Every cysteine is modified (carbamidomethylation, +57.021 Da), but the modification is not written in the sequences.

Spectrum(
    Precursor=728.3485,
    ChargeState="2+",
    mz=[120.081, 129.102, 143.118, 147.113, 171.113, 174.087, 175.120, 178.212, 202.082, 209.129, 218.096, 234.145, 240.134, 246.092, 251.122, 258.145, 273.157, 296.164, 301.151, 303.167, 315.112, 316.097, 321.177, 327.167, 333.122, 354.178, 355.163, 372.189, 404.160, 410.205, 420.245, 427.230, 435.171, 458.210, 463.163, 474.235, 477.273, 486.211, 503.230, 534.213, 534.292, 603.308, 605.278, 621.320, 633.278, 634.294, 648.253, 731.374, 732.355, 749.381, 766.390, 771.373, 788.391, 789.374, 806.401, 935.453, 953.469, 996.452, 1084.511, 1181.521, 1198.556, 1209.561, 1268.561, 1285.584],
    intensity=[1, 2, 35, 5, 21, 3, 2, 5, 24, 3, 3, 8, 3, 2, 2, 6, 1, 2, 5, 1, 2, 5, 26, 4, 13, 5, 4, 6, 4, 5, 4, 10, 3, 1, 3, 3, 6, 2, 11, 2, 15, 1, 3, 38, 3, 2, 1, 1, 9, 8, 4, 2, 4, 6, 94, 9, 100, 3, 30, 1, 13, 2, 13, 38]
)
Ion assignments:
953.47: y10
806.40: y9
1285.58: y13
621.32: y7
143.12: a2
1084.51: y11
321.18: y3
202.08: internal SN
171.11: b2
534.29: y6
1198.56: y12
333.12: internal SNM
1268.56: y13-17
503.23: b5
935.45: y10-18
732.36: y8-17
749.38: y8
234.15: y2
789.37: y9-17
372.19: b4
258.15: b3
354.18: b4-18
301.15: internal VSN
147.11: y1
355.16: b4-17
788.39: y9-18
420.25: y4
240.13: b3-18
218.10: internal NM-28
174.09: internal SN-28
633.28: b6-17
129.10: y1-18
246.09: internal NM
634.29: y13-18^2+
315.11: internal SNM-18
1181.52: y12-17
731.37: y8-18
120.08: imm(F)
603.31: y7-18
303.17: y3-18
Putative peptide: AVSNMFGQSGGVSSK - secure, 99%
Explained intensity: 88%
Bond coverage: 12 of 14
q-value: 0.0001
From protein: Uncharacterized protein LOC113494676 isoform X1 (LOC113494676, A0A7E5VKP1)
Neutral mass: 1454.682 Da
Order not fixed by the main ion series: A1-V2

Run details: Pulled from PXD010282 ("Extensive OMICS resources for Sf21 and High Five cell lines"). The study's record names Spodoptera frugiperda and Trichoplusia ni. Recorded for this sample: strain: High Five; material: cells; extract: tryptic peptides, high pH reversed-phase prefractionated; method: MaxQuant Andromeda peak list, HCD FTMS. Cleavage enzyme: trypsin. The software merged each recognised isotope cluster into one peak at charge 1.